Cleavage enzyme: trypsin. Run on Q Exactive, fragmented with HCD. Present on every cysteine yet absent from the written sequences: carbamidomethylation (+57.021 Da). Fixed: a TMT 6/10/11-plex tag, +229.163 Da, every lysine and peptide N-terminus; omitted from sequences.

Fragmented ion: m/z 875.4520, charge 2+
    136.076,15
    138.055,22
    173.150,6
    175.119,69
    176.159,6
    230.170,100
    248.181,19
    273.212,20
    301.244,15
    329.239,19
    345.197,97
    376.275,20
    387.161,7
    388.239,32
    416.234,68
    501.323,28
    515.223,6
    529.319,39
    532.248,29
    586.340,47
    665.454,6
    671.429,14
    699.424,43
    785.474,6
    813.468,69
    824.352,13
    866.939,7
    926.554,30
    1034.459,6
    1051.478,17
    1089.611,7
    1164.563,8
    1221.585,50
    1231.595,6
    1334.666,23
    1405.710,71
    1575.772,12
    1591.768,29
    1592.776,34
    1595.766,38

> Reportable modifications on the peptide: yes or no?
No, there is none to report.

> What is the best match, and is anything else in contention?
1) DALGLNIYEQNDR (0.99)

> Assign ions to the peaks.
y1+ 175.119
y4+ 532.248
y6+ 824.352
y8+ 1051.478
y9+ 1164.563
y10+ 1221.585
y11+ 1334.666
y12+ 1405.710
b1+ 345.197
b2+ 416.234
b3+ 529.319
b4+ 586.340
b5+ 699.424
b6+ 813.468
b7+ 926.554
b8+ 1089.611
b12+ 1575.772
y3-NH3+ 387.161
y4-NH3+ 515.223
y8-NH3+ 1034.459
a2+ 388.239
a3+ 501.323
a5+ 671.429
a6+ 785.474
precursor-NH3++ 866.939
imm Y 136.076
intact tag 230.170

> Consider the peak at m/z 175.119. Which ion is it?
Ion: y1+. m/z: 175.119. Corresponds to the last residue (R), charge 1+.

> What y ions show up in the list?
y1, y4, y6, y8, y9, y10, y11 and y12.